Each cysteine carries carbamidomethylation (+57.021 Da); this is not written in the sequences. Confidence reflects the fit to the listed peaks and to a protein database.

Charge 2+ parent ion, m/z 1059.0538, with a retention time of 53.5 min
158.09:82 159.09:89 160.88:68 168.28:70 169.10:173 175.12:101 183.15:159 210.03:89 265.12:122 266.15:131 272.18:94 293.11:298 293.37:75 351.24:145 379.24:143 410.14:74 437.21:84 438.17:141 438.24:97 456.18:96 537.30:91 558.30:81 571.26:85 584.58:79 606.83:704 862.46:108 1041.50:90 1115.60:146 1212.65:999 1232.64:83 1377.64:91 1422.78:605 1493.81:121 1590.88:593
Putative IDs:
  EYYAPAPLPPGVSGFLPWR | high, 99%
Modified residues: none
Intensity explained: 76%
Cleavages seen: 9 of 18
Source protein: Centrosomal protein of 78 kDa (CEP78, Q5JTW2)
Position in protein: 375-393
Measured neutral mass: 2116.093 Da
Fragment annotation:
y11: 1212.65
y11(2+): 606.83
y13: 1422.78
y15: 1590.88
b2: 293.11
internal AP: 169.10
y10: 1115.60
internal PAPL: 379.24
b3-H2O: 438.17
internal PAP: 266.15
a2: 265.12
y14: 1493.81
y7: 862.46
y1: 175.12
b3: 456.18
imm. W: 159.09
y1-NH3: 158.09
y10(2+): 558.30

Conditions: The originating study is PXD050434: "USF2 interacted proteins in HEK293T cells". Organism: Homo sapiens. Recorded for this sample: strain: HEK293T; material: cells; genotype: overexpression of GFP-USF2; treatment: GFP-Trap pull-down (bait GFP-USF2); extract: GFP-Trap eluate. The protein sample was treated with trypsin for digestion. Spectra from Orbitrap Exploris 240, fragmentation method HCD.